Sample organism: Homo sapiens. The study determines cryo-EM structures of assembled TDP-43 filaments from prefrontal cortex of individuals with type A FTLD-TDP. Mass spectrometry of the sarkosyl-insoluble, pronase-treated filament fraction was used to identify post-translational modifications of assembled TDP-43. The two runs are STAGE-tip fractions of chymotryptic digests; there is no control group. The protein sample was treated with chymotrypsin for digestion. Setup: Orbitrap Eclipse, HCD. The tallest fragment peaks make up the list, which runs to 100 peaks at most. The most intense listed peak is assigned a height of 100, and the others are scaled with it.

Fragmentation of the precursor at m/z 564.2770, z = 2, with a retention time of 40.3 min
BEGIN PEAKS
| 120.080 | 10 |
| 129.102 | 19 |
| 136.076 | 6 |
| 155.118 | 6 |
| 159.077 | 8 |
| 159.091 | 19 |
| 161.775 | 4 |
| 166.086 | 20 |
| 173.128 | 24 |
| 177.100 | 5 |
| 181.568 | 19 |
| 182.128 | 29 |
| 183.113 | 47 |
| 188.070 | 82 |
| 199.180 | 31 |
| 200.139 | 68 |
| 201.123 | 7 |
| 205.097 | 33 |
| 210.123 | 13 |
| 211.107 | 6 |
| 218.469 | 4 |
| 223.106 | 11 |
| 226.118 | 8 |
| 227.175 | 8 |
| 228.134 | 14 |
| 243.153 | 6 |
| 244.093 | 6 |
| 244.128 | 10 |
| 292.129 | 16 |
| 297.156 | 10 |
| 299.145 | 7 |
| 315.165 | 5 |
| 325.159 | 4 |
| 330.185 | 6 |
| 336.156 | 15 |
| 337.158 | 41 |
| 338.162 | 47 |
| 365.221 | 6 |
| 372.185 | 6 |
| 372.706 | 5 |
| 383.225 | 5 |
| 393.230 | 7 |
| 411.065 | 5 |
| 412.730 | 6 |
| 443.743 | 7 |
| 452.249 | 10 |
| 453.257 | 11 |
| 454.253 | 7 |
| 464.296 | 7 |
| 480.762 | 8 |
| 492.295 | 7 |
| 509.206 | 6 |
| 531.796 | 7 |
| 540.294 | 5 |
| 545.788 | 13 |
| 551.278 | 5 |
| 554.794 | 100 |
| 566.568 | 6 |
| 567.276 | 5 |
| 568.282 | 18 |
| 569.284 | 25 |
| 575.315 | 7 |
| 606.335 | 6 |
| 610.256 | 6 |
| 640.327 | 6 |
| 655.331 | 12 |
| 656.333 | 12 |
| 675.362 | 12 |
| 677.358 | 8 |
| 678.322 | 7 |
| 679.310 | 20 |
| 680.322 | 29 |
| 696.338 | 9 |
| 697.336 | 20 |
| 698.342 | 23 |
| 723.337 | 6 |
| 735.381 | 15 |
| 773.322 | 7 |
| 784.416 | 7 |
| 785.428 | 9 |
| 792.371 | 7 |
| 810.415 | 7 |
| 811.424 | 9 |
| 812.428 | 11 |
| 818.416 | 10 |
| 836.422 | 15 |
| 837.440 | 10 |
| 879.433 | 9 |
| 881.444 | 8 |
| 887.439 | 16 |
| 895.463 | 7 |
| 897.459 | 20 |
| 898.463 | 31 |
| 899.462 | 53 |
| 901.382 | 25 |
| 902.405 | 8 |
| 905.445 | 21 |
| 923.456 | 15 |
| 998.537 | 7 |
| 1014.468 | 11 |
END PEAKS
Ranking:
- IIGAHGGETSW | 99%
Molecular formula: C50H74N14O16; Calculated monoisotopic mass: 1126.5407 Da; From protein: Myelin and lymphocyte protein (MAL, P21145); Residues: 74-84; Organism: Homo sapiens; Measured neutral mass: 1126.539 Da
Identified fragments: Imm-W (159.091), a2 (199.180), y1 (205.097), b2 (227.175), y2 (292.129), a5 (464.296), b5 (492.295), b7 (606.335), b8 (735.381), y7 (773.322), b9-H2O (818.416), b9 (836.422), a10 (895.463), y9 (901.382), b10-H2O (905.445), b10 (923.456), y10 (1014.468)